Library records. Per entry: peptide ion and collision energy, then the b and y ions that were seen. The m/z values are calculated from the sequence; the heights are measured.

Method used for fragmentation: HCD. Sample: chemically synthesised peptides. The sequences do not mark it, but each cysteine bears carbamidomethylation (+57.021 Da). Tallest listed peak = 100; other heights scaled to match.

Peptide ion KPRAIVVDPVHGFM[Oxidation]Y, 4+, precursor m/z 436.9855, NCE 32
182.081 48 y1
226.155 1 b2
227.150 1 b4²⁺
283.692 8 b5²⁺
329.117 1 y2
333.227 30 b6²⁺
382.256 1 b3
382.761 21 b7²⁺
404.912 22 b11³⁺
423.919 100 b12³⁺
440.274 53 b8²⁺
453.293 1 b4
472.942 27 b13³⁺
488.801 11 b9²⁺
521.954 3 b14³⁺
566.377 9 b5
606.864 3 b11²⁺
635.375 21 b12²⁺
665.446 16 b6
708.909 7 b13²⁺
764.514 2 b7
782.427 1 b14²⁺
879.541 8 b8
1075.662 2 b10

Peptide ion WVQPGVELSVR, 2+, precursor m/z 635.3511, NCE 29
175.119 4 y1
274.187 1 y2
286.155 22 b2
361.219 4 y3
414.214 15 b3
428.748 6 y8²⁺
474.303 7 y4
492.777 2 y9²⁺
603.346 11 y5
702.414 1 y6
759.436 6 y7
856.489 100 y8
984.547 21 y9
1083.616 4 y10

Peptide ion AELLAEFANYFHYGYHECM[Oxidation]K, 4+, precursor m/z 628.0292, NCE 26
147.113 1 y1
201.087 100 b2
314.171 62 b3
360.644 2 y5²⁺
427.255 15 b4
454.179 1 y3
498.292 2 b5
552.218 4 y8²⁺
555.559 4 y12³⁺
579.238 7 y13³⁺
620.747 6 y9²⁺
628.261 13 y14³⁺
671.275 18 y15³⁺
694.282 15 y10²⁺
694.954 83 y16³⁺
732.649 41 y17³⁺
770.343 19 y18³⁺
775.813 8 y11²⁺
832.835 29 y12²⁺
845.440 3 b8
868.353 43 y13²⁺
940.365 4 y7
941.887 55 y14²⁺
1006.409 35 y15²⁺
1041.927 53 y16²⁺
1098.469 5 y17²⁺
1103.428 1 y8

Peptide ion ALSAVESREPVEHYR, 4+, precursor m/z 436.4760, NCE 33
175.119 100 y1
185.128 33 b2
235.122 29 y5³⁺
238.124 11 y3²⁺
338.182 25 y2
475.241 26 y3
491.248 8 y12³⁺
586.794 50 y9²⁺
604.284 27 y4
651.315 80 y10²⁺
700.849 66 y11²⁺
736.368 17 y12²⁺
779.884 7 y13²⁺
800.405 14 y6

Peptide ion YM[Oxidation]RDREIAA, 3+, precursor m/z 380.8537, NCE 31
161.092 9 y2
311.106 1 b2
337.677 7 y6²⁺
369.671 9 b5²⁺
415.728 1 y7²⁺
434.193 100 b6²⁺
489.245 4 y8²⁺
490.735 37 b7²⁺
526.253 15 b8²⁺
559.320 1 y5
582.234 2 b4
674.347 1 y6
867.378 1 b6
980.462 1 b7

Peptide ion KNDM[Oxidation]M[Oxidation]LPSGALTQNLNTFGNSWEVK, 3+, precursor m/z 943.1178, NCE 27
147.113 20 y1
246.181 28 y2
375.224 12 y3
539.239 32 b10²⁺
561.303 20 y4
595.781 12 b11²⁺
646.305 15 b12²⁺
648.335 21 y5
762.378 11 y6
765.327 63 b6
767.355 20 b14²⁺
819.400 73 y7
823.897 35 b15²⁺
862.380 15 b7
911.460 22 y16²⁺
931.443 12 b17²⁺
966.468 53 y8
1006.433 14 b9
1032.013 14 y19²⁺
1067.516 38 y9
1077.470 43 b10
1181.559 100 y10
1190.554 39 b11
1291.586 14 b23²⁺
1291.602 14 b12
1294.643 28 y11
1408.686 28 y12
1419.661 17 b13
1536.744 12 y13
1637.792 16 y14